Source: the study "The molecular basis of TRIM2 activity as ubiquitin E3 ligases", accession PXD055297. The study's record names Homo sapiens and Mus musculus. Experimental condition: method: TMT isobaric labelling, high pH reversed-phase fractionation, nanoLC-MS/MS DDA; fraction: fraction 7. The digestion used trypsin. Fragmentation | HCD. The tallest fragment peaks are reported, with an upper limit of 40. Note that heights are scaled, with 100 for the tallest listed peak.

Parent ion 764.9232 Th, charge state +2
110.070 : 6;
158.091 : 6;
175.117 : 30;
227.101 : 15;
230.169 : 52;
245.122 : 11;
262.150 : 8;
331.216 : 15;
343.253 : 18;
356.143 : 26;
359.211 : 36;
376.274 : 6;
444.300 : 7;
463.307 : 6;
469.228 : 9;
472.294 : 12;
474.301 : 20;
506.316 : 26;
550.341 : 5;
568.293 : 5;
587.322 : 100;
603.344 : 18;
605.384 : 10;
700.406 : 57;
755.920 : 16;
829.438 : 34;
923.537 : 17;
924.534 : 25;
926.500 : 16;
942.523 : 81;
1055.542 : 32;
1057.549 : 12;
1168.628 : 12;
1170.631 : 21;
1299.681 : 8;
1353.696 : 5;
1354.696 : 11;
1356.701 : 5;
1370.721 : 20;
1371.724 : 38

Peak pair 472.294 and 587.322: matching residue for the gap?
Spacing 115.028 -> aspartate (D), residue mass 115.027.

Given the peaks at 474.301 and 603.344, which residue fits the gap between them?
The match is glutamate (E): gap 129.043, residue mass 129.043.

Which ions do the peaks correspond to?
y1 +R 175.117, y2 +S 262.150, y4 +LV 474.301, y5 +E 603.344, y7 +PE 829.438, y8 +L 942.523, y9 +D 1057.549, y10 +L 1170.631, b1 +(tmt)-E 359.211, b2 +L 472.294, b3 +D 587.322, b4 +L 700.406, b6 +PE 926.500, b7 +E 1055.542, b8 +L 1168.628, y1-NH3 158.091, y2-NH3 245.122, a1 331.216, a2 444.300, p-H2O^2 755.920, internal PE 227.101, internal PEE 356.143, internal LPEE 469.228, internal PEELV 568.293, intact tag 230.169

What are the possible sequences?
(tmt)-ELDLPEELVSR
How sure: secure

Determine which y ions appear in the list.
y1, y2, y4, y5, y7, y8, y9 and y10.

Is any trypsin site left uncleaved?
None.

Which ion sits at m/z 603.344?
m/z 603.344 is due to y5, that is, the last 5 residues (ELVSR), charge 1+.